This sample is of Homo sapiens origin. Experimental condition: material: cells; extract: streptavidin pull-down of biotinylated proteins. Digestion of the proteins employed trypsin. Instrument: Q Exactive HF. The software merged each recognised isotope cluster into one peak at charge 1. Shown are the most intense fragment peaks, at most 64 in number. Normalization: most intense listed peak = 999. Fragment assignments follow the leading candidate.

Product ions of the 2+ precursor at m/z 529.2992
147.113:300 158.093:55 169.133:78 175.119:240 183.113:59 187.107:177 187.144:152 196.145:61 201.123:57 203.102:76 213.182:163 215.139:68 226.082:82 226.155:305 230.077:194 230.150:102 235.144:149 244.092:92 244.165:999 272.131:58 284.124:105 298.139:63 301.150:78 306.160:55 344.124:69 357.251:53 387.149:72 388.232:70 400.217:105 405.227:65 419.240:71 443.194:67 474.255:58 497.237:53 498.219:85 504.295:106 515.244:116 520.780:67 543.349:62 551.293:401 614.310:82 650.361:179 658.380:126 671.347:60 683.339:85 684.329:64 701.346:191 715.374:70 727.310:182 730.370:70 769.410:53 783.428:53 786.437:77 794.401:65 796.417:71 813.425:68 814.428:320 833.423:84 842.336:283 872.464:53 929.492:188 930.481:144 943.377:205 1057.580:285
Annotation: y1 147.113 | y2 244.165 | y3 357.251 | y5 543.349 | y6 658.380 | y8 872.464 | y9 929.492 | b3 301.150 | b4 400.217 | b5 515.244 | b6 614.310 | b7 701.346 | b8 814.428 | y2-18 226.155 | b3-17 284.124 | b5-18 497.237 | b5-17 498.219 | b7-18 683.339 | b8-18 796.417 | a8 786.437 | precursor-17(2+) 520.780 | precursor 1057.580 | internal-GDVD 387.149
Likeliest peptide: KGDVDVSLPK
Reliability: very strong, 99%
Alternative assignments: none
Elemental formula: C46H80N12O16
Calculated mass: 1056.5815 Da
Cleavages seen: 9 of 9
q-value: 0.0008
Source protein: Neuroblast differentiation-associated protein AHNAK (AHNAK, Q09666)
Cleavage: one end was not made by the enzyme
Residues whose order the peaks leave open: none